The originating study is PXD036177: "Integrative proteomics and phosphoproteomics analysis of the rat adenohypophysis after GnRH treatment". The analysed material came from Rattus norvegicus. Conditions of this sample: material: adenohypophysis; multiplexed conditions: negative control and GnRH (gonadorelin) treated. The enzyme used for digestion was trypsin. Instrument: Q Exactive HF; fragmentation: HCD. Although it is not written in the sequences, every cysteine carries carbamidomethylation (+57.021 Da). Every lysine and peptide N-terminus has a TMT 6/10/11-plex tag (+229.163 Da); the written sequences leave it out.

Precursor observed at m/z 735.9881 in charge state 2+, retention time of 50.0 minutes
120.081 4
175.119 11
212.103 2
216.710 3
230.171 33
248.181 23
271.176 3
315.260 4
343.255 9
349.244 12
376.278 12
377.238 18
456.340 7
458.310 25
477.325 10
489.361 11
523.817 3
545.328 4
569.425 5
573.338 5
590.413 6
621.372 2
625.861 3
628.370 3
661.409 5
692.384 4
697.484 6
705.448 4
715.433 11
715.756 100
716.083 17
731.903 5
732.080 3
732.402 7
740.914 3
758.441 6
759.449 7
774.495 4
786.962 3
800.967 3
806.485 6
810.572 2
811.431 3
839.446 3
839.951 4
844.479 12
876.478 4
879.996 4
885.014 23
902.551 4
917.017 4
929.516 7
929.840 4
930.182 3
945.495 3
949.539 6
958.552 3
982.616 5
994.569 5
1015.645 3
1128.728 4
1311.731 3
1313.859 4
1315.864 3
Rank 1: ILLQIGDIK [99%]
Modified residues: only the fixed ones | Formula: C63[13C]8H125N13[15N]2O17 | Calculated mass: 1469.9587 Da | Bond coverage: 7 of 8 | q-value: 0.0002 | From protein: Trafficking protein particle complex subunit 12 (Trappc12, A0A8I6A729) | Protein's organism: Rattus norvegicus
Annotated peaks: whole tag (230.171); a1+ (315.260); b1+ (343.255); y1+ (376.278); b2+ (456.340); y2+ (489.361); b3+ (569.425); y4+ (661.409); b4+ (697.484); y5+ (774.495); b5+ (810.572); y6+ (902.551); b7+ (982.616); y7+ (1015.645); y8+ (1128.728)